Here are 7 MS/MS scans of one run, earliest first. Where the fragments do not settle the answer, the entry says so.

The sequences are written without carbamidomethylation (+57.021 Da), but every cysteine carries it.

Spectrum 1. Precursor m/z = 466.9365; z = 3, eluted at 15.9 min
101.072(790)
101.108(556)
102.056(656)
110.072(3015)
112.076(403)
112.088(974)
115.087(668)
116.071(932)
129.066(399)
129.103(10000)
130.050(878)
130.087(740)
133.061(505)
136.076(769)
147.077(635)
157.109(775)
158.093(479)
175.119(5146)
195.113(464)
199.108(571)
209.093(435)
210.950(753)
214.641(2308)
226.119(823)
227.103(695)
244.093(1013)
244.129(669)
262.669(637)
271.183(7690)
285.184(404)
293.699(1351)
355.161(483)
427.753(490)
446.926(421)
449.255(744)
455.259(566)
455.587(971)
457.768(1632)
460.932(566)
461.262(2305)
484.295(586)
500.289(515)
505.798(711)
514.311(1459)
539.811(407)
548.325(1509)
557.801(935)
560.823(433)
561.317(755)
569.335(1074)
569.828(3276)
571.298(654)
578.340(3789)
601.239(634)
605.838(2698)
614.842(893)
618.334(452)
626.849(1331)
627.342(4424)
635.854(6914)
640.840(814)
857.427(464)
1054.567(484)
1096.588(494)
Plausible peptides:
1) KDQLAQEVRRR	0.99
Error: +1.8 ppm
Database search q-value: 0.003
Cleavage: one end was not made by the enzyme
Explained peaks:
101.072(790) = Imm-Q
101.108(556) = a1
102.056(656) = Imm-E
110.072(3015) = ?
112.076(403) = ?
112.088(974) = Imm-R-NH3
115.087(668) = ?
116.071(932) = ?
129.066(399) = ?
129.103(10000) = ?
130.050(878) = ?
130.087(740) = ?
133.061(505) = ?
136.076(769) = ?
147.077(635) = ?
157.109(775) = y1-H2O
158.093(479) = y1-NH3
175.119(5146) = y1
195.113(464) = ?
199.108(571) = ?
209.093(435) = ?
210.950(753) = ?
214.641(2308) = ?
226.119(823) = b2-H2O
227.103(695) = b2-NH3
244.093(1013) = internal DQ
244.129(669) = b2
262.669(637) = ?
271.183(7690) = ?
285.184(404) = y4-NH3^2
293.699(1351) = y4^2
355.161(483) = b3-NH3
427.753(490) = ?
446.926(421) = ?
449.255(744) = y7-NH3^2
455.259(566) = ?
455.587(971) = ?
457.768(1632) = y7^2
460.932(566) = prec-H2O^3
461.262(2305) = prec-NH3^3
484.295(586) = ?
500.289(515) = ?
505.798(711) = y8-NH3^2
514.311(1459) = y8^2
539.811(407) = ?
548.325(1509) = ?
557.801(935) = ?
560.823(433) = ?
561.317(755) = ?
569.335(1074) = y9-H2O^2
569.828(3276) = y9-NH3^2
571.298(654) = ?
578.340(3789) = y9^2
601.239(634) = ?
605.838(2698) = ?
614.842(893) = ?
618.334(452) = ?
626.849(1331) = y10-H2O^2
627.342(4424) = y10-NH3^2
635.854(6914) = y10^2
640.840(814) = ?
857.427(464) = ?
1054.567(484) = ?
1096.588(494) = ?

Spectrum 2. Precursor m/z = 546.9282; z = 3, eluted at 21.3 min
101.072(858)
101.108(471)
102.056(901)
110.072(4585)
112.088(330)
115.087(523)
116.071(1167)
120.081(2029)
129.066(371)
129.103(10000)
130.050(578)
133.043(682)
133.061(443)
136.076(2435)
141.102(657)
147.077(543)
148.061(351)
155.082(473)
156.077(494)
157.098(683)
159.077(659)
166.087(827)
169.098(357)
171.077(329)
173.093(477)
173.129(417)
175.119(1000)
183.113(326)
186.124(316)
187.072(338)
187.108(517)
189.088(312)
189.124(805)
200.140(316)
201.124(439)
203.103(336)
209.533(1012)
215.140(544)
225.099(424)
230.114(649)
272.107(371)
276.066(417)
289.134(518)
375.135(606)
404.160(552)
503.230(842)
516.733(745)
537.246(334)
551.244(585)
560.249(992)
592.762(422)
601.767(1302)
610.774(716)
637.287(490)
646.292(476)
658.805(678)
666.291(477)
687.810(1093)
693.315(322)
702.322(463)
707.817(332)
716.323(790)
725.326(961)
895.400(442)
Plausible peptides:
1) KCDVYTQHSTATGVA picked at isotope +1	0.99
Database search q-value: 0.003
Explained peaks:
101.072(858) = Imm-Q
101.108(471) = a1
102.056(901) = ?
110.072(4585) = Imm-H
112.088(330) = ?
115.087(523) = ?
116.071(1167) = ?
120.081(2029) = ?
129.066(371) = ?
129.103(10000) = ?
130.050(578) = ?
133.043(682) = Imm-C(cam)
133.061(443) = ?
136.076(2435) = Imm-Y
141.102(657) = ?
147.077(543) = ?
148.061(351) = ?
155.082(473) = ?
156.077(494) = ?
157.098(683) = ?
159.077(659) = ?
166.087(827) = ?
169.098(357) = ?
171.077(329) = ?
173.093(477) = ?
173.129(417) = ?
175.119(1000) = ?
183.113(326) = ?
186.124(316) = ?
187.072(338) = ?
187.108(517) = ?
189.088(312) = ?
189.124(805) = y2
200.140(316) = ?
201.124(439) = ?
203.103(336) = ?
209.533(1012) = ?
215.140(544) = ?
225.099(424) = ?
230.114(649) = internal ATG
272.107(371) = b2-NH3
276.066(417) = ?
289.134(518) = b2
375.135(606) = internal CDV
404.160(552) = b3
503.230(842) = b4
516.733(745) = b8^2
537.246(334) = ?
551.244(585) = b9-H2O^2
560.249(992) = b9^2
592.762(422) = ?
601.767(1302) = b10-H2O^2
610.774(716) = b10^2
637.287(490) = b11-H2O^2
646.292(476) = b11^2
658.805(678) = ?
666.291(477) = b5
687.810(1093) = b12-H2O^2
693.315(322) = ?
702.322(463) = ?
707.817(332) = ?
716.323(790) = b13-H2O^2
725.326(961) = b13^2
895.400(442) = b7

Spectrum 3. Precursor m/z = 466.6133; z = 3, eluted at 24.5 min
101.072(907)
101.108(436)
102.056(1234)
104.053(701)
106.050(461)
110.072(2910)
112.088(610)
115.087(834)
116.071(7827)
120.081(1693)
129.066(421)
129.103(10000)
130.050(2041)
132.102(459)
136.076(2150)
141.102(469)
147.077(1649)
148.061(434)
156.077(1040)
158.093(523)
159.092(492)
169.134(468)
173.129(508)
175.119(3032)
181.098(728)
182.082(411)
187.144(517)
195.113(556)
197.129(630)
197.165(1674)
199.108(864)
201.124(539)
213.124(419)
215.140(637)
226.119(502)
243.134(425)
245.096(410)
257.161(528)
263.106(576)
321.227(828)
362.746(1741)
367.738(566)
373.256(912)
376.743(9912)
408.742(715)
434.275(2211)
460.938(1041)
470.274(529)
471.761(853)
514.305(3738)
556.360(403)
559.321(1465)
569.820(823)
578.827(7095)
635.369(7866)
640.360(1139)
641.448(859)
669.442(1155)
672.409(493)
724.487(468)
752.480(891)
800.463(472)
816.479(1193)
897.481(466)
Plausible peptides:
1) KIEARQIGEVVR	0.99
Error: +2.2 ppm
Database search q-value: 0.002
Cleavage: one end was not made by the enzyme
Explained peaks:
101.072(907) = Imm-Q
101.108(436) = a1
102.056(1234) = Imm-E
104.053(701) = ?
106.050(461) = ?
110.072(2910) = ?
112.088(610) = Imm-R-NH3
115.087(834) = ?
116.071(7827) = ?
120.081(1693) = ?
129.066(421) = ?
129.103(10000) = ?
130.050(2041) = ?
132.102(459) = ?
136.076(2150) = ?
141.102(469) = ?
147.077(1649) = ?
148.061(434) = ?
156.077(1040) = ?
158.093(523) = y1-NH3
159.092(492) = ?
169.134(468) = ?
173.129(508) = ?
175.119(3032) = y1
181.098(728) = ?
182.082(411) = ?
187.144(517) = ?
195.113(556) = ?
197.129(630) = ?
197.165(1674) = ?
199.108(864) = ?
201.124(539) = ?
213.124(419) = b4-NH3^2
215.140(637) = ?
226.119(502) = ?
243.134(425) = ?
245.096(410) = ?
257.161(528) = y2-NH3
263.106(576) = ?
321.227(828) = ?
362.746(1741) = ?
367.738(566) = ?
373.256(912) = y3
376.743(9912) = ?
408.742(715) = ?
434.275(2211) = ?
460.938(1041) = prec-NH3^3
470.274(529) = y8-NH3^2
471.761(853) = ?
514.305(3738) = y9^2
556.360(403) = ?
559.321(1465) = y5
569.820(823) = y10-H2O^2
578.827(7095) = y10^2
635.369(7866) = y11^2
640.360(1139) = ?
641.448(859) = ?
669.442(1155) = ?
672.409(493) = y6
724.487(468) = ?
752.480(891) = ?
800.463(472) = y7
816.479(1193) = ?
897.481(466) = ?

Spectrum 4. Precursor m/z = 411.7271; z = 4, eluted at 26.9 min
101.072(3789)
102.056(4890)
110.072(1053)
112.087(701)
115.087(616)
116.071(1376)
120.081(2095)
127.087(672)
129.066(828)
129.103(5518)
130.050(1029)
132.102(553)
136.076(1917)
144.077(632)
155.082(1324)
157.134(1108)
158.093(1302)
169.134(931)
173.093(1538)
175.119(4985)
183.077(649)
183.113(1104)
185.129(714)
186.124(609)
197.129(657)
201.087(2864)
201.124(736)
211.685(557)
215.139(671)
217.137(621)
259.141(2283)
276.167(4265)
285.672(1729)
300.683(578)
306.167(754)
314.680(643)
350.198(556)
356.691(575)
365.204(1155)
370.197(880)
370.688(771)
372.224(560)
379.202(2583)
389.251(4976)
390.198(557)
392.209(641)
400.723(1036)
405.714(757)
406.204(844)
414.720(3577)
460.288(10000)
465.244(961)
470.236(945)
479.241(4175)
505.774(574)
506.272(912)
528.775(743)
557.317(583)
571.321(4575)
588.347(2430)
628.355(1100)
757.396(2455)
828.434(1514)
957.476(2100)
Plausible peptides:
1) KRASNAEAEVQALTR	0.99
Error: +2.6 ppm
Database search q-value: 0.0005
Cleavage: one end was not made by the enzyme
Explained peaks:
101.072(3789) = Imm-Q
102.056(4890) = Imm-E
110.072(1053) = ?
112.087(701) = Imm-R-NH3
115.087(616) = ?
116.071(1376) = ?
120.081(2095) = ?
127.087(672) = ?
129.066(828) = ?
129.103(5518) = ?
130.050(1029) = ?
132.102(553) = ?
136.076(1917) = ?
144.077(632) = ?
155.082(1324) = ?
157.134(1108) = internal AL-CO
158.093(1302) = y1-NH3
169.134(931) = ?
173.093(1538) = internal AE-CO
175.119(4985) = y1
183.077(649) = internal AE-H2O
183.113(1104) = ?
185.129(714) = internal AL
186.124(609) = y3-H2O^2
197.129(657) = internal LT-H2O
201.087(2864) = internal AE
201.124(736) = ?
211.685(557) = ?
215.139(671) = internal LT
217.137(621) = ?
259.141(2283) = y2-NH3
276.167(4265) = y2
285.672(1729) = y5-H2O^2
300.683(578) = ?
306.167(754) = b6-NH3^2
314.680(643) = b6^2
350.198(556) = ?
356.691(575) = ?
365.204(1155) = ?
370.197(880) = b7-H2O^2
370.688(771) = b7-NH3^2
372.224(560) = y3-NH3
379.202(2583) = b7^2
389.251(4976) = y3
390.198(557) = ?
392.209(641) = ?
400.723(1036) = ?
405.714(757) = b8-H2O^2
406.204(844) = b8-NH3^2
414.720(3577) = b8^2
460.288(10000) = y4
465.244(961) = ?
470.236(945) = b9-H2O^2
479.241(4175) = b9^2
505.774(574) = ?
506.272(912) = ?
528.775(743) = b10^2
557.317(583) = b5
571.321(4575) = y5-NH3
588.347(2430) = y5
628.355(1100) = b6
757.396(2455) = b7
828.434(1514) = b8
957.476(2100) = b9

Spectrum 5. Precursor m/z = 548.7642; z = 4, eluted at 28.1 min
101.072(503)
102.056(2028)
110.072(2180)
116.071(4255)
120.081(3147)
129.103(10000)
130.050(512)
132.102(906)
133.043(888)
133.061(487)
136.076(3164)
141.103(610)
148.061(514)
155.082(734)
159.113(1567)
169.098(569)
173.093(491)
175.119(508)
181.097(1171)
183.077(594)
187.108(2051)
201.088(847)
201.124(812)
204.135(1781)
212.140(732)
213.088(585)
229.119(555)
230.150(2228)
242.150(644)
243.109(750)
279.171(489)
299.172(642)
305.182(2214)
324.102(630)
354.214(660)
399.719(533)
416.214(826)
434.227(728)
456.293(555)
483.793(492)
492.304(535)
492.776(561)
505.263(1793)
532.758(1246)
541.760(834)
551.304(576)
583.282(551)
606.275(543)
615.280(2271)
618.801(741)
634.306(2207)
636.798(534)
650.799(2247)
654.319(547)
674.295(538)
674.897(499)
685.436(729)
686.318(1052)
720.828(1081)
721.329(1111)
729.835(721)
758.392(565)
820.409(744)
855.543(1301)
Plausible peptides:
1) KNHQRAMESM(ox)AASVEAETKG picked at isotope +1	0.80
2) KNHQRAM(ox)ESMAASVEAETKG picked at isotope +1	0.20
The site of the modification is ambiguous.
Explained peaks, assuming the first:
101.072(503) = Imm-Q
102.056(2028) = Imm-E
110.072(2180) = Imm-H
116.071(4255) = ?
120.081(3147) = ?
129.103(10000) = ?
130.050(512) = ?
132.102(906) = ?
133.043(888) = ?
133.061(487) = ?
136.076(3164) = ?
141.103(610) = ?
148.061(514) = ?
155.082(734) = ?
159.113(1567) = ?
169.098(569) = ?
173.093(491) = ?
175.119(508) = ?
181.097(1171) = ?
183.077(594) = ?
187.108(2051) = y2-NH3
201.088(847) = ?
201.124(812) = ?
204.135(1781) = y2
212.140(732) = ?
213.088(585) = ?
229.119(555) = ?
230.150(2228) = ?
242.150(644) = ?
243.109(750) = ?
279.171(489) = ?
299.172(642) = ?
305.182(2214) = y3
324.102(630) = ?
354.214(660) = ?
399.719(533) = ?
416.214(826) = y4-H2O
434.227(728) = y4
456.293(555) = ?
483.793(492) = ?
492.304(535) = ?
492.776(561) = ?
505.263(1793) = y5
532.758(1246) = b9-H2O^2
541.760(834) = b9^2
551.304(576) = ?
583.282(551) = ?
606.275(543) = b10-H2O^2
615.280(2271) = b10^2
618.801(741) = ?
634.306(2207) = y6
636.798(534) = ?
650.799(2247) = b11^2
654.319(547) = ?
674.295(538) = ?
674.897(499) = ?
685.436(729) = ?
686.318(1052) = b12^2
720.828(1081) = b13-H2O^2
721.329(1111) = b13-H2O^2+i
729.835(721) = b13^2
758.392(565) = ?
820.409(744) = y8
855.543(1301) = ?

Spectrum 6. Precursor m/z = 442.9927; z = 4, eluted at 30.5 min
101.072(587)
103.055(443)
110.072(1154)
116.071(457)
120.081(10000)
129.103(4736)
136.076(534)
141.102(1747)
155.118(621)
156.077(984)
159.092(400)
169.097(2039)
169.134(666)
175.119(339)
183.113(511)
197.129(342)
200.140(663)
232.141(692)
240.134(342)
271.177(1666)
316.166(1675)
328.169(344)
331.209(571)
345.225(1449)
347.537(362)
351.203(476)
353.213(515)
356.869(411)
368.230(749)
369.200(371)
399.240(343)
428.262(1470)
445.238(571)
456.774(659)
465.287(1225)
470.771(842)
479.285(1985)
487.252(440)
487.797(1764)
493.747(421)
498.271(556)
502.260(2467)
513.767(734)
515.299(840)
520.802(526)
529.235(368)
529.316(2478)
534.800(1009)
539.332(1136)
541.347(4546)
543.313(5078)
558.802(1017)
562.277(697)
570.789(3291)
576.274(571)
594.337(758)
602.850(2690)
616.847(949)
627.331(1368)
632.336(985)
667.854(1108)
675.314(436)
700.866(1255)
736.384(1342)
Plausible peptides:
1) KAPAFINLREVCGRH picked at isotope +1	0.99
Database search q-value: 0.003
Explained peaks:
101.072(587) = ?
103.055(443) = ?
110.072(1154) = Imm-H
116.071(457) = ?
120.081(10000) = Imm-F
129.103(4736) = ?
136.076(534) = ?
141.102(1747) = ?
155.118(621) = ?
156.077(984) = y1
159.092(400) = ?
169.097(2039) = ?
169.134(666) = ?
175.119(339) = ?
183.113(511) = b2-NH3
197.129(342) = ?
200.140(663) = b2
232.141(692) = ?
240.134(342) = internal APA
271.177(1666) = ?
316.166(1675) = internal PAF
328.169(344) = ?
331.209(571) = ?
345.225(1449) = ?
347.537(362) = ?
351.203(476) = b4-NH3
353.213(515) = ?
356.869(411) = ?
368.230(749) = b4
369.200(371) = y3
399.240(343) = ?
428.262(1470) = b8^2
445.238(571) = ?
456.774(659) = ?
465.287(1225) = ?
470.771(842) = ?
479.285(1985) = ?
487.252(440) = ?
487.797(1764) = ?
493.747(421) = ?
498.271(556) = b5-NH3
502.260(2467) = ?
513.767(734) = y8^2
515.299(840) = b5
520.802(526) = ?
529.235(368) = y4
529.316(2478) = ?
534.800(1009) = ?
539.332(1136) = ?
541.347(4546) = ?
543.313(5078) = ?
558.802(1017) = ?
562.277(697) = y9-NH3^2
570.789(3291) = y9^2
576.274(571) = ?
594.337(758) = ?
602.850(2690) = ?
616.847(949) = ?
627.331(1368) = y10^2
632.336(985) = ?
667.854(1108) = ?
675.314(436) = ?
700.866(1255) = y11^2
736.384(1342) = y12^2

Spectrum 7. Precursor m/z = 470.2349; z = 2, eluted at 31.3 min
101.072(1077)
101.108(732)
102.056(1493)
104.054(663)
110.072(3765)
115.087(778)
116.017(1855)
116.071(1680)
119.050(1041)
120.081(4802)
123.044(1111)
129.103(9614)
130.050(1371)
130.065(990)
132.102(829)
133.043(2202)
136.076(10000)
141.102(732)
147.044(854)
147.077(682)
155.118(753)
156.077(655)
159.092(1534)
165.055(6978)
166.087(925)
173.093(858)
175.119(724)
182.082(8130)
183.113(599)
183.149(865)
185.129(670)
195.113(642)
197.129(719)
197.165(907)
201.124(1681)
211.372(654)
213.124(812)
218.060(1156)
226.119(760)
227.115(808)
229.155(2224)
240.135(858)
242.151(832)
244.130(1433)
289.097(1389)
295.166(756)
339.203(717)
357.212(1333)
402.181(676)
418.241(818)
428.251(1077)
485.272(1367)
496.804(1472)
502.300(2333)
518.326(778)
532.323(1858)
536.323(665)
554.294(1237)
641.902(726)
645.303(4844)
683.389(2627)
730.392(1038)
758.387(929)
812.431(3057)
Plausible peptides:
1) KDLAGCIY	0.99
Error: +2.2 ppm
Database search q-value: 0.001
Cleavage: one end was not made by the enzyme
Explained peaks:
101.072(1077) = ?
101.108(732) = a1
102.056(1493) = ?
104.054(663) = ?
110.072(3765) = ?
115.087(778) = ?
116.017(1855) = ?
116.071(1680) = ?
119.050(1041) = ?
120.081(4802) = ?
123.044(1111) = ?
129.103(9614) = ?
130.050(1371) = ?
130.065(990) = ?
132.102(829) = ?
133.043(2202) = Imm-C(cam)
136.076(10000) = Imm-Y
141.102(732) = ?
147.044(854) = ?
147.077(682) = ?
155.118(753) = ?
156.077(655) = ?
159.092(1534) = ?
165.055(6978) = ?
166.087(925) = ?
173.093(858) = ?
175.119(724) = ?
182.082(8130) = y1
183.113(599) = ?
183.149(865) = ?
185.129(670) = ?
195.113(642) = ?
197.129(719) = ?
197.165(907) = ?
201.124(1681) = ?
211.372(654) = ?
213.124(812) = ?
218.060(1156) = ?
226.119(760) = b2-H2O
227.115(808) = ?
229.155(2224) = ?
240.135(858) = ?
242.151(832) = internal LAG
244.130(1433) = b2
289.097(1389) = internal AGC
295.166(756) = y2
339.203(717) = b3-H2O
357.212(1333) = b3
402.181(676) = internal LAGC
418.241(818) = ?
428.251(1077) = b4
485.272(1367) = b5
496.804(1472) = ?
502.300(2333) = ?
518.326(778) = ?
532.323(1858) = ?
536.323(665) = ?
554.294(1237) = ?
641.902(726) = ?
645.303(4844) = b6
683.389(2627) = ?
730.392(1038) = a7
758.387(929) = b7
812.431(3057) = ?

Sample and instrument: The biological material was derived from Macrostomum lignano. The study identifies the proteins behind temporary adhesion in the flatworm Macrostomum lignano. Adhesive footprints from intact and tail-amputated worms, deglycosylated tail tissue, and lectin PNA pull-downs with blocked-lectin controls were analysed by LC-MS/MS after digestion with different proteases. Sample conditions: strain: DV1; material: tail tissue; extract: deglycosylated. Enzyme: Lys-N. Fragmentation was carried out by HCD, with Q Exactive as the instrument.